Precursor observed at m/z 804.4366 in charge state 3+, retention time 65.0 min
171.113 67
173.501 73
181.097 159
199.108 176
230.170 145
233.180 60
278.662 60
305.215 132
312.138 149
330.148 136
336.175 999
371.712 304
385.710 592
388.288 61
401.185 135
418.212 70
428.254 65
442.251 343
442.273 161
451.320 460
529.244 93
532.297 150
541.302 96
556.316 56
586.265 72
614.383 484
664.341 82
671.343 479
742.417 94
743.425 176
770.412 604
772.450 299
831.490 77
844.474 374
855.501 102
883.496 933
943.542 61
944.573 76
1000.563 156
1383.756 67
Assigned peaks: 336.175: b3(2+), 883.496: b5, 770.412: b4, 385.710: b4(2+), 614.383: y2, 671.343: b3, 451.320: y1, 844.474: y4, 442.251: b5(2+), 199.108: PT internal, 743.425: y3, 442.273: b1, 181.097: PT-H2O internal, 1000.563: y6, 532.297: b7-H2O(2+), 312.138: PTM-H2O internal, 330.148: PTM internal, 401.185: PTMA internal, 305.215: intact tag, 855.501: a5, 541.302: b7(2+), 742.417: a4, 529.244: PTMAQ internal, 586.265: PTMAQG internal, 171.113: PT-CO internal, 943.542: y5, 278.662: b2(2+), 556.316: b2
Hits:
- (+304.21)-HNDVIPTMAQGVTEYK(+304.21) (99%)
PTMs: a TMTpro tag on the N-terminus and a TMTpro tag on K16; Calculated monoisotopic mass: 2410.2812 Da; Error: +2.8 ppm; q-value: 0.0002; Precursor neutral mass: 2410.288 Da; Residues whose order the peaks leave open: P6-T7, M8-Q10

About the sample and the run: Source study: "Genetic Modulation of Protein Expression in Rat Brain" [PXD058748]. Derived from Rattus norvegicus. Experimental condition: material: whole brain. The protein sample was treated with trypsin for digestion. Tandem mass spectra were obtained on Orbitrap Fusion by means of HCD fragmentation.